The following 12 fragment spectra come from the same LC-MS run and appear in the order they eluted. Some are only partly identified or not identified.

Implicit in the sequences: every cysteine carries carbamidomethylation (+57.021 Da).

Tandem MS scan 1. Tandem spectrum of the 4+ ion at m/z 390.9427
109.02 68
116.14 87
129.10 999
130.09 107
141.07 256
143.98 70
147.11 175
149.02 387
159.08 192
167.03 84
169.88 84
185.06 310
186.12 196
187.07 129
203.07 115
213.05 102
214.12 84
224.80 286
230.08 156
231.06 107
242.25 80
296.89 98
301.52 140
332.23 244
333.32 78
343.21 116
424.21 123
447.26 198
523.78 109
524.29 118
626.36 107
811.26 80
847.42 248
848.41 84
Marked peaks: no assignments
Putative peptide: unassigned
Observed mass: 1559.742 Da

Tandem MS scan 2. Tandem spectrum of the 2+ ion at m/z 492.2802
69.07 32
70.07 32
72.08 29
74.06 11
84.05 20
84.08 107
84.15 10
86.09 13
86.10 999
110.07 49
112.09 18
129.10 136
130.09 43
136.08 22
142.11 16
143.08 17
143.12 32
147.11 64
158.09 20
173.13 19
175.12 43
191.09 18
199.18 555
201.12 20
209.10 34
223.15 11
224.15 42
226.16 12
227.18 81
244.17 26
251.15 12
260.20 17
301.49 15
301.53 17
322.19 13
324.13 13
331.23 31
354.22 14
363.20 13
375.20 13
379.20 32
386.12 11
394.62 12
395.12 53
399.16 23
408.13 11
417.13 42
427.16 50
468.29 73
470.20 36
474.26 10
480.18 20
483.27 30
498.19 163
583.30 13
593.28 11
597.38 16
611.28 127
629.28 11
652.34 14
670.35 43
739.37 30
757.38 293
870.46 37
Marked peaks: no assignments
Putative peptide: none found
Observed mass: 982.546 Da

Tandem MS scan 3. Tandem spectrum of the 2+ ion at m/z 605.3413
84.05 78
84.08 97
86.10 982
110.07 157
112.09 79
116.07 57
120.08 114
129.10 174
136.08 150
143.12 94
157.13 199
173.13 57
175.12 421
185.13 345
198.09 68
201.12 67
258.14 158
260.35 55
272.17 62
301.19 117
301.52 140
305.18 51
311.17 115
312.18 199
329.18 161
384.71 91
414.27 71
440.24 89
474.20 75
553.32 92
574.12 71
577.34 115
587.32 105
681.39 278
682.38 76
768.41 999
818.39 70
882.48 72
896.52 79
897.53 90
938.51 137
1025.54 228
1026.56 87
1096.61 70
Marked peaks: 175.12 -> y1, 312.18 -> y2, 896.52 -> y7, 1025.54 -> y8, 1096.61 -> y9, 185.13 -> b2, 440.24 -> y7-NH3^2+, 157.13 -> a2, 84.05 -> Imm-E-H2O, 86.10 -> Imm-L/I, 110.07 -> Imm-H, 112.09 -> Imm-R-NH3, 897.53 -> y7 isotope
Putative peptide: LAESLREVHR - 0.60
Observed mass: 1208.668 Da

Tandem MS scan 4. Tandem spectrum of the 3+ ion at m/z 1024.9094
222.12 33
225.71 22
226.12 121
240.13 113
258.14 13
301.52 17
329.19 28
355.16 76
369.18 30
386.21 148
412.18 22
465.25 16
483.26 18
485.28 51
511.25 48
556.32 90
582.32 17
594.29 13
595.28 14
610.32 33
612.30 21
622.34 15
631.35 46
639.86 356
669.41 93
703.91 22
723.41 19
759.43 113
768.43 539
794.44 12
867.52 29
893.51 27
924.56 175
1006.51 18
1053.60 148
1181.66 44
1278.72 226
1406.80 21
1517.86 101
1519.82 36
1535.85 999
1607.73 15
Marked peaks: no assignments
Putative peptide: unassigned
Observed mass: 3071.706 Da

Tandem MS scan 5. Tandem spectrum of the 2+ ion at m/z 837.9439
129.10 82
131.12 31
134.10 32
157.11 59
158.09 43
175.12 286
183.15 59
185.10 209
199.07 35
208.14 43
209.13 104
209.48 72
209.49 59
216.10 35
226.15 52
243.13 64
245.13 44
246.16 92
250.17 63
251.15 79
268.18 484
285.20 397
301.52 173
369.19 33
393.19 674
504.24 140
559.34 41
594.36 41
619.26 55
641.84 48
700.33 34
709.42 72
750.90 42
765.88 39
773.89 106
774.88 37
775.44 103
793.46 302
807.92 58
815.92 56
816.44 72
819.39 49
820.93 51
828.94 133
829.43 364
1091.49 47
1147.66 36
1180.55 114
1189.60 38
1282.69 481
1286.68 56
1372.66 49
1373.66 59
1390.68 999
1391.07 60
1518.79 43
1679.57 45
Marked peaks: no assignments
Putative peptide: unknown
Observed mass: 1673.873 Da

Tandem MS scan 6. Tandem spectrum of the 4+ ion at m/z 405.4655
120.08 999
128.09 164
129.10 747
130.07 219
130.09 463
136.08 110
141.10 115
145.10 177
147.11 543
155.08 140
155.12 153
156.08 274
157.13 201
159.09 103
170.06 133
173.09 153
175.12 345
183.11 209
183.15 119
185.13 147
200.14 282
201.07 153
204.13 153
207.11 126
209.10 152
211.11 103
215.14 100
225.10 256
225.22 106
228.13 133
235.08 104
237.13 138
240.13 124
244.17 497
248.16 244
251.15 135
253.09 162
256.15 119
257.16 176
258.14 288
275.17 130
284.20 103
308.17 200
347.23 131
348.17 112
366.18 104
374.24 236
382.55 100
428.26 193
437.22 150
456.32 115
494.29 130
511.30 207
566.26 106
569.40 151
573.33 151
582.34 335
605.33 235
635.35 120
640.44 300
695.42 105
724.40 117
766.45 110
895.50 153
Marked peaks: no assignments
Putative peptide: no confident match
Observed mass: 1617.833 Da

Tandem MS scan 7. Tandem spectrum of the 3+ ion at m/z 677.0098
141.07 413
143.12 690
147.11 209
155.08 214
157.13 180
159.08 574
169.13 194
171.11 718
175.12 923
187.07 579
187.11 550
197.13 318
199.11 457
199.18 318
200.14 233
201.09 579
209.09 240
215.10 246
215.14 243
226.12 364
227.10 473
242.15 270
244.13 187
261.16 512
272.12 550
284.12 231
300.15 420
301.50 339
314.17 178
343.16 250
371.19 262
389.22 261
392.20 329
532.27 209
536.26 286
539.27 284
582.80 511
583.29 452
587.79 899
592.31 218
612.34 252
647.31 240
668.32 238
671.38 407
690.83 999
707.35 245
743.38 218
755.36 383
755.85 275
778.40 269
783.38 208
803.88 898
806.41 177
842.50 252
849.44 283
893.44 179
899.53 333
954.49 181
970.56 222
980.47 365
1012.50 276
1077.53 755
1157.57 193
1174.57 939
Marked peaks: no assignments
Putative peptide: none found
Observed mass: 2028.008 Da

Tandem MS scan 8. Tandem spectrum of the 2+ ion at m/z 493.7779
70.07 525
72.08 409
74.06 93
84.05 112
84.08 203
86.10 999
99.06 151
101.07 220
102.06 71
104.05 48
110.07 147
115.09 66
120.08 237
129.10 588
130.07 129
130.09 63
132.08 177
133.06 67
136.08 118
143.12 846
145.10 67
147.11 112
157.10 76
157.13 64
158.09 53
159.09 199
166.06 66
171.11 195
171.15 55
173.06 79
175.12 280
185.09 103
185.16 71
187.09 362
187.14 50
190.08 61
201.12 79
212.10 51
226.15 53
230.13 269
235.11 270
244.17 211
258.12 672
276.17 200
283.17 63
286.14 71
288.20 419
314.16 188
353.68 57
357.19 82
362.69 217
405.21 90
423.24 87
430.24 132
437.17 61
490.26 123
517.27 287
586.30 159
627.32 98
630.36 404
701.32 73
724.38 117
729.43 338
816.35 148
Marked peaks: 175.12 -> y1, 430.24 -> y4, 517.27 -> y5, 630.36 -> y6, 729.43 -> y7, 258.12 -> b2, 357.19 -> b3, 158.09 -> y1-NH3, 230.13 -> a2, 286.14 -> int(SPT), 70.07 -> Imm-P, 72.08 -> Imm-V, 74.06 -> Imm-T, 86.10 -> Imm-L/I, 159.09 -> Imm-W
Putative peptide: AWVLSPTGR - 0.70
Observed mass: 985.541 Da

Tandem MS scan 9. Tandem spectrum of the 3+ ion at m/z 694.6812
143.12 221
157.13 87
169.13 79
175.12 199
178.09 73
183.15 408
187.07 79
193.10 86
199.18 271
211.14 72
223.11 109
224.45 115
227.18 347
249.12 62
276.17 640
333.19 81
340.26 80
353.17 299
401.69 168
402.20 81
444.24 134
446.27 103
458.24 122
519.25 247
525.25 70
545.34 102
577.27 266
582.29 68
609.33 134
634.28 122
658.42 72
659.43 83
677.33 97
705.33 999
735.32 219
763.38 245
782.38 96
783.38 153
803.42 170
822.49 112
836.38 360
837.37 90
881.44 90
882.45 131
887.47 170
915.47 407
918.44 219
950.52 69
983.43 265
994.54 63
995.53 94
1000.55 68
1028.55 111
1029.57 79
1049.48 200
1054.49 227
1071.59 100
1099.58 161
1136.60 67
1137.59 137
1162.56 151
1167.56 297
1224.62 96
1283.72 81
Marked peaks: no assignments
Putative peptide: none found
Observed mass: 2081.022 Da
Part of the spectrum fits: YSGEEYLVLSAR (2+), giving 175.12 -> y1, 333.19 -> y3, 446.27 -> y4, 545.34 -> y5, 658.42 -> y6, 1136.60 -> y10

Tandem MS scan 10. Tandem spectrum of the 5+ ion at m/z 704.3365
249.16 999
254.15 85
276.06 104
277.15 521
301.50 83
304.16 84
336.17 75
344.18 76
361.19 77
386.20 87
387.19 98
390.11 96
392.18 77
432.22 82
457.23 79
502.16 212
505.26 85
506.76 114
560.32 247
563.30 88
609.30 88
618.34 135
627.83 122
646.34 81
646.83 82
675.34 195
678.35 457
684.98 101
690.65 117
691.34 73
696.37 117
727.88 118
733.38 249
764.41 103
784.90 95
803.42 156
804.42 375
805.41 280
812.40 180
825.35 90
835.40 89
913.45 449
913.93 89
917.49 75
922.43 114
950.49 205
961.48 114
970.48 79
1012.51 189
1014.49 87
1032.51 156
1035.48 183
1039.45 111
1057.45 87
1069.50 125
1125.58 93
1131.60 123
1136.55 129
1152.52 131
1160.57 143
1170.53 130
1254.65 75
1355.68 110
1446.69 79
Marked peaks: no assignments
Putative peptide: unknown
Observed mass: 3516.646 Da
Part of the spectrum fits: VQASYIGTQGADLADTLQEK (3+), giving 386.20 -> b4, 733.38 -> y6, 804.42 -> y7, 917.49 -> y8, 1032.51 -> y9

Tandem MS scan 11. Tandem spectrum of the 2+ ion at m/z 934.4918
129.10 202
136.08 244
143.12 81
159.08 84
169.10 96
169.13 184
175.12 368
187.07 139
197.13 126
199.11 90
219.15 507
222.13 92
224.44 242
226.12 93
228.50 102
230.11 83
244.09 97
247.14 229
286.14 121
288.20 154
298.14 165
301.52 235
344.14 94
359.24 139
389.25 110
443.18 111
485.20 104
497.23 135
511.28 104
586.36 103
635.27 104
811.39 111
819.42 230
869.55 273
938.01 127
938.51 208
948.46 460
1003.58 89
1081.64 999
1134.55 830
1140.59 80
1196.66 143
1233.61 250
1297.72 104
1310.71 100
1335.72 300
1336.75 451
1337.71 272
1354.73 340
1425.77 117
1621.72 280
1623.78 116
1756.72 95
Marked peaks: no assignments
Putative peptide: no peptide assigned
Observed mass: 1866.969 Da
Part of the spectrum fits: DGLGTAGTDPDGILQVAIR (2+), giving 175.12 -> y1, 286.14 -> b3, 288.20 -> y2, 359.24 -> y3, 586.36 -> y5, 1081.64 -> y10, 1196.66 -> y11, 1297.72 -> y12, 1354.73 -> y13, 1425.77 -> y14

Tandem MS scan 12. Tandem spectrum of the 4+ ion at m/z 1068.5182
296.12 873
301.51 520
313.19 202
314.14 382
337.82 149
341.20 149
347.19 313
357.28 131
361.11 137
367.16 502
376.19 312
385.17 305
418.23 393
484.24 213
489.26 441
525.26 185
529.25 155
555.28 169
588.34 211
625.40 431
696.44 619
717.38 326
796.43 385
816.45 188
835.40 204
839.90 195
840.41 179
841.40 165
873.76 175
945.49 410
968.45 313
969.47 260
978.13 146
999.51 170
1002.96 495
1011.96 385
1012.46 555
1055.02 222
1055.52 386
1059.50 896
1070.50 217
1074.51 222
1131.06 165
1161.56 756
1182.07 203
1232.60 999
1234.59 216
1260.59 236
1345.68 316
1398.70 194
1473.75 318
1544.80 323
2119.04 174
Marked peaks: no assignments
Putative peptide: unassigned
Observed mass: 4270.044 Da

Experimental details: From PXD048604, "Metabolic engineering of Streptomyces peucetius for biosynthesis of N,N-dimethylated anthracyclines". The sample originates from Streptomyces peucetius subsp. caesius. Cleaved with trypsin. Measured on Q Exactive HF (HCD).